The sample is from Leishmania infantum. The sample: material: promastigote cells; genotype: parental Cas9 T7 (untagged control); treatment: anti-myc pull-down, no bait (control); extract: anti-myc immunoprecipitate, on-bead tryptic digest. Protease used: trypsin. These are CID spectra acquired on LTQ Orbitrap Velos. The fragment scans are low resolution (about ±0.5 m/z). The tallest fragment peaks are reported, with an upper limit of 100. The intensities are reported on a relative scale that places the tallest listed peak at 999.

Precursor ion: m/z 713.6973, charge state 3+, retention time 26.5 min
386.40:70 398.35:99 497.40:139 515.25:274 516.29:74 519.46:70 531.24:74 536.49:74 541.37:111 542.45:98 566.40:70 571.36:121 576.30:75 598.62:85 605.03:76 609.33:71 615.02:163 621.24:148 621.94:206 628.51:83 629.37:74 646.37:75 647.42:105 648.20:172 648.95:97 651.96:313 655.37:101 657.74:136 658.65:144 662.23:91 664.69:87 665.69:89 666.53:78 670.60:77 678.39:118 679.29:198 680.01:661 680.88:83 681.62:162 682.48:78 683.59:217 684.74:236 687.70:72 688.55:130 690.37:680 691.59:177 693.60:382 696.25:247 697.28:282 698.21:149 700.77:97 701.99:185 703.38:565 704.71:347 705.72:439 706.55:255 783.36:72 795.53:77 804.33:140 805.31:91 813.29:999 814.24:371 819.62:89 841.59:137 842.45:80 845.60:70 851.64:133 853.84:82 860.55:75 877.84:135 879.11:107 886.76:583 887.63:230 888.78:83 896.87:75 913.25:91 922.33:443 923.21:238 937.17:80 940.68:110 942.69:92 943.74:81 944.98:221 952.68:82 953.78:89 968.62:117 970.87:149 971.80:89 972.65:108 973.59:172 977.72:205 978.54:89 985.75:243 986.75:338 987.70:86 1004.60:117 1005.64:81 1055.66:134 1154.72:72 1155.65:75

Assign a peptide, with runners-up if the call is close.
APQAFPTVDGAVVDTEGLHSK - firm, 99%

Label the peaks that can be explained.
813.29 (y16^2), 690.37 (y20^3), 886.76 (y8 or y17^2), 922.33 (y18^2), 985.75 (y9), 497.40 (b5-H2O), 1055.66 (b11), 541.37 (y5), 953.78 (b19^2), 664.69 (y13^2), 795.53 (b8-NH3), 670.60 (y6), 1155.65 (y11), 1154.72 (b12), 519.46 (b11-H2O^2)

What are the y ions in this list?
y5, y6, y9, y11, y13, y16, y18 and y20.

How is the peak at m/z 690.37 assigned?
It is y20^3 at m/z 690.37: the last 20 residues (PQAFPTVDGAVVDTEGLHSK), charge 3+.